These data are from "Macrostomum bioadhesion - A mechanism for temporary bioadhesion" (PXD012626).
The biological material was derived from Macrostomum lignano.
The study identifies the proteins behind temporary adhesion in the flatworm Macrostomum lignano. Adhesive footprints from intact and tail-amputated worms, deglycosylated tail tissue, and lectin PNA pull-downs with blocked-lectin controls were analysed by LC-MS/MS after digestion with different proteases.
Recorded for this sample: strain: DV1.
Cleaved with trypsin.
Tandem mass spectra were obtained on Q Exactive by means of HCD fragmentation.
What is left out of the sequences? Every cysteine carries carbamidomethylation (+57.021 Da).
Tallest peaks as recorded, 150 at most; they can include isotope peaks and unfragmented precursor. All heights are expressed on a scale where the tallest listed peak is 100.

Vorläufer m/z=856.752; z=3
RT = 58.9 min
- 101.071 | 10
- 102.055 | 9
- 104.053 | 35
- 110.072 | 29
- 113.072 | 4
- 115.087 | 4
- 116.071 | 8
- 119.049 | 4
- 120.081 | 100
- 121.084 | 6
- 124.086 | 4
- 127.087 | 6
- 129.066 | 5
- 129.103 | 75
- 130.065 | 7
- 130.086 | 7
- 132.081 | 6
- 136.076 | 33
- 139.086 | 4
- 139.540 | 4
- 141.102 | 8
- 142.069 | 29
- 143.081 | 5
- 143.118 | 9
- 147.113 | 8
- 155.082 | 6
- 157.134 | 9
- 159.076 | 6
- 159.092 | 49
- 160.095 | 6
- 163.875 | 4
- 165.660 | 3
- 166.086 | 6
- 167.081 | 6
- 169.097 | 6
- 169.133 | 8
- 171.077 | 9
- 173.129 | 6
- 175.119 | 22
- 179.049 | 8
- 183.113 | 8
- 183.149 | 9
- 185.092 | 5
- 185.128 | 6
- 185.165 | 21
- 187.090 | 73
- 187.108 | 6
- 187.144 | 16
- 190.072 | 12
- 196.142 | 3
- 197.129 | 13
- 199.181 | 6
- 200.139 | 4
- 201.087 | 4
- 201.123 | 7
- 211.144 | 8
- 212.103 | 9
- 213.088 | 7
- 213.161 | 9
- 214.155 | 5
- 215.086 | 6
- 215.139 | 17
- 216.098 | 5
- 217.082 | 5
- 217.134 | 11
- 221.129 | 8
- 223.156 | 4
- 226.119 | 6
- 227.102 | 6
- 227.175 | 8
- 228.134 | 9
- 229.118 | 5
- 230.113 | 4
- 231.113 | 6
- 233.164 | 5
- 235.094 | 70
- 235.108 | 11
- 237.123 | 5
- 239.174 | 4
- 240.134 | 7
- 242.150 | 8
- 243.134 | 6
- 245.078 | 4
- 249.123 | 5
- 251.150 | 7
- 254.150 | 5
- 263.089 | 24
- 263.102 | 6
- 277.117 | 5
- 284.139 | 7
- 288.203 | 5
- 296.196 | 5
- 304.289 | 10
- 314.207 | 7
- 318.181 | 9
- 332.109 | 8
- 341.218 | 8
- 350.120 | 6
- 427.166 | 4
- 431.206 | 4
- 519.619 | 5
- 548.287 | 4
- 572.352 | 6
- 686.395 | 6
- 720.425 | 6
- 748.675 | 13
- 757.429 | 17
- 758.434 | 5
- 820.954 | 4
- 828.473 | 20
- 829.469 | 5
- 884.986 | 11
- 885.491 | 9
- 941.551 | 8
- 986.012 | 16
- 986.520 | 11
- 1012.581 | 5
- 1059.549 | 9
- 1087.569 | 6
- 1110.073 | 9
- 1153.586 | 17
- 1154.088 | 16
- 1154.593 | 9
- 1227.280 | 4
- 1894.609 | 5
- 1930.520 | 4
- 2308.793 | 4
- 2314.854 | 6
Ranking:
1) MMSTFSDEAERISAALAANNGLLR [0.99]
Chemical formula: C107H178N32O37S2
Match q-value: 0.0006
Order not shown by the fragments: S6-D7, E8-E10, R11-A14, N20-L22
Ion assignments:
m/z 175.119: y1
m/z 288.203: y2
m/z 572.352: y5
m/z 686.395: y6
m/z 757.429: y7
m/z 828.473: y8
m/z 941.551: y9
m/z 1012.581: y10
m/z 720.425: y14^2
m/z 884.986: y17^2
m/z 986.012: y19^2
m/z 1059.549: y20^2
m/z 1110.073: y21^2
m/z 1153.586: y22^2
m/z 263.089: b2
m/z 350.120: b3
m/z 245.078: b2-H2O
m/z 332.109: b3-H2O
m/z 235.094: a2
m/z 212.103: int(SAA-H2O)
m/z 230.113: int(SAA)
m/z 102.055: imm E
m/z 104.053: imm M
m/z 120.081: imm F
m/z 121.084: imm F M+1
m/z 758.434: y7 M+1
m/z 885.491: y17^2 M+1
m/z 986.520: y19^2 M+1
m/z 1154.088: y22^2 M+1
m/z 1154.593: y22^2 M+2